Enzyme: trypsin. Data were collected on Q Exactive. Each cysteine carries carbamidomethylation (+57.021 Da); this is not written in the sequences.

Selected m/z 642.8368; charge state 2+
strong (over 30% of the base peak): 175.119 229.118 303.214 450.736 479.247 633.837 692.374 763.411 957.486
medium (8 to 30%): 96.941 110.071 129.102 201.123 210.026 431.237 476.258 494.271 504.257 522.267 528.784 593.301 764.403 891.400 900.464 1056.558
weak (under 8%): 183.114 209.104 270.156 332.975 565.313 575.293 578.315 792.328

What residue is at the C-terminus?
Arginine, i.e. R.

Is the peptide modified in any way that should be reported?
No modifications to list.

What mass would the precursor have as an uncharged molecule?
(m/z − 1.00728) × 2 = 1283.659 Da.

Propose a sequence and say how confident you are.
EVVGHAPYEKR
ID confidence: firm

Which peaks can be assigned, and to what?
{"immonium H": 110.071, "y1": 175.119, "a2": 201.123, "int(HA)": 209.104, "b2": 229.118, "y2": 303.214, "y7^2+": 450.736, "y8^2+": 479.247, "a5": 494.271, "b5-H2O": 504.257, "b5": 522.267, "y9^2+": 528.784, "a6": 565.313, "b6-H2O": 575.293, "y10^2+": 578.315, "b6": 593.301, "p-H2O^2+": 633.837, "y5": 692.374, "y6": 763.411, "y7": 900.464, "y8": 957.486, "y9": 1056.558}

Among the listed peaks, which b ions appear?
b2, b5 and b6.

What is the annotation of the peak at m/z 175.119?
The m/z 175.119 peak is y1, meaning the last residue (R), charge 1+.